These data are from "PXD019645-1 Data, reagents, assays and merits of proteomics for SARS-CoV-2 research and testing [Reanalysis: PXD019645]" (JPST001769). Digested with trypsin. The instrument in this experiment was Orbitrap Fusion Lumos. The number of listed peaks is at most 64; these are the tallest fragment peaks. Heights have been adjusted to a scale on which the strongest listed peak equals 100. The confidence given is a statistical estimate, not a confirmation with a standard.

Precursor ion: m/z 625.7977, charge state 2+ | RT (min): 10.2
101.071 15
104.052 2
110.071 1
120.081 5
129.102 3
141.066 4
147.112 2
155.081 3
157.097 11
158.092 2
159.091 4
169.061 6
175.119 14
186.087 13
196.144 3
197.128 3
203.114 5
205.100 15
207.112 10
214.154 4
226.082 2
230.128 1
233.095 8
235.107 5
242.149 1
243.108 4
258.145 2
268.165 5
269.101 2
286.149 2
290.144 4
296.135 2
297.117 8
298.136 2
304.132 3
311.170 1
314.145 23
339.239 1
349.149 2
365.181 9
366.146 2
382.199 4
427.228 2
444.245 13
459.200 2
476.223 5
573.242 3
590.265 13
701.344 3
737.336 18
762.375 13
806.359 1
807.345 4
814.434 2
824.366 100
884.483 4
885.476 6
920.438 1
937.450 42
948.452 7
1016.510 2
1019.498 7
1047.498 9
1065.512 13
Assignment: ANQISFNWDR
Confidence: high, 99%
Modifications: none
Chemical formula: C55H79N17O17
Intensity explained: 69%
Cleavages seen: 8 of 9
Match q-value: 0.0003
Precursor neutral mass: 1249.581 Da
Order not fixed by the main ion series: A1-N2
Peak identities: 175.119: y1, 290.144: y2, 476.223: y3, 590.265: y4, 737.336: y5, 824.366: y6, 937.450: y7, 1065.512: y8, 186.087: b2, 314.145: b3, 427.228: b4, 459.200: y3-17, 573.242: y4-17, 806.359: y6-18, 807.345: y6-17, 1047.498: y8-18, 169.061: b2-17, 296.135: b3-18, 297.117: b3-17, 158.092: a2, 286.149: a3, 207.112: int. SF-28, 214.154: int. QI-28, 235.107: int. SF, 242.149: int. QI, 243.108: int. NQ, 349.149: int. SFN, 101.071: immonium Q, 120.081: immonium F, 159.091: immonium W